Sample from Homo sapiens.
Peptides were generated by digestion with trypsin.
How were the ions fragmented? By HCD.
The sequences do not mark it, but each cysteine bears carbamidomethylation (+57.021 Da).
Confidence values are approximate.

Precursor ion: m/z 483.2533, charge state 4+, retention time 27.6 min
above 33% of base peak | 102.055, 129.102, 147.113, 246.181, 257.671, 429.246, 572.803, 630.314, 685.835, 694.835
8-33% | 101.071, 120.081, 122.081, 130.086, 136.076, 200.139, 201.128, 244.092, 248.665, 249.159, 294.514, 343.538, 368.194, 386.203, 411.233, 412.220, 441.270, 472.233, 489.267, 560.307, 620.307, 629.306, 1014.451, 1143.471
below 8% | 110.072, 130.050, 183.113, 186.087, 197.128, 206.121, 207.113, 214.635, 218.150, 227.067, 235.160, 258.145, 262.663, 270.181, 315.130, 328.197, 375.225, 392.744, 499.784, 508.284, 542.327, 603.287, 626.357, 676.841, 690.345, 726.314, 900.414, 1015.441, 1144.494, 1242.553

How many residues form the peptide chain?
Length: 17 residues.

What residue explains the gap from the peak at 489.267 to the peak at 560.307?
Taking the difference yields 71.040, in agreement with alanine (A), residue mass 71.037.

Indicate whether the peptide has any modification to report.
Yes: deamidation on N7.

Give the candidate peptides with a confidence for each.
AKQTLEN(+0.98)ERGELANEVK (99%)

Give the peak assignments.
  101.071 immonium Q
  102.055 immonium E
  129.102 y1-H2O
  130.086 y1-NH3
  147.113 y1
  183.113 b2-NH3
  186.087 AN internal
  200.139 b2
  206.121 b4-H2O++
  244.092 NE internal
  246.181 y2
  262.663 b5-H2O++
  315.130 ANE internal
  328.197 b3
  375.225 y3
  411.233 b4-H2O
  412.220 b4-NH3
  429.246 b4
  489.267 y4
  508.284 y9++
  542.327 b5
  560.307 y5
  572.803 y10++
  620.307 b11-H2O++
  629.306 b11++
  630.314 y11++
  676.841 b12-H2O++
  685.835 y12-H2O++
  694.835 y12++

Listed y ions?
y1, y2, y3, y4, y5, y9, y10, y11 and y12.

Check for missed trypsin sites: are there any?
No cut occurred after K2 and R9, so the count is 2.

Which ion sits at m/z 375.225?
The peak at m/z 375.225 is y3: the last 3 residues (EVK), charge 1+.

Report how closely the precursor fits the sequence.
Calc. m/z 483.2524, error +1.9 ppm.